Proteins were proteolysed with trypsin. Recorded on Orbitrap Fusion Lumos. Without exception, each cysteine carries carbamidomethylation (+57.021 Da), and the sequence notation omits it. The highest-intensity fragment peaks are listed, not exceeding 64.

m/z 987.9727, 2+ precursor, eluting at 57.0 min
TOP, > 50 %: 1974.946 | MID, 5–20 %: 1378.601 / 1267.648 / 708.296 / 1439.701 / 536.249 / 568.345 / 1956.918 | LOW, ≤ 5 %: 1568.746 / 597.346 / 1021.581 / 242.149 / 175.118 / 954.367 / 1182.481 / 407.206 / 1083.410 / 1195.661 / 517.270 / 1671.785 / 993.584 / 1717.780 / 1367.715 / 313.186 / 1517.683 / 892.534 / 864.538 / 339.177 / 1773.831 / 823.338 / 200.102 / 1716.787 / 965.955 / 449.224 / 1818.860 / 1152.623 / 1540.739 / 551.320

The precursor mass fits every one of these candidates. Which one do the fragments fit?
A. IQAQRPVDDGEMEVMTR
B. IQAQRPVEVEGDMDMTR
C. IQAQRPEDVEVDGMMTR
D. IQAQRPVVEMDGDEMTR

D

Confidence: 99%
Explained peaks:
175.118 y1
200.102 internal QA
242.149 b2
313.186 b3
407.206 y3
536.249 y4
597.346 b5
708.296 y6
823.338 y7
864.538 a8
892.534 b8
954.367 y8
993.584 a9
1021.581 b9
1083.410 y9
1152.623 b10
1182.481 y10
1267.648 b11
1378.601 y12
1439.701 b13
1517.683 y13-NH3
1540.739 a14
1568.746 b14
1716.787 y15-NH3
1717.780 y15-NH3 isotope
1974.946 precursor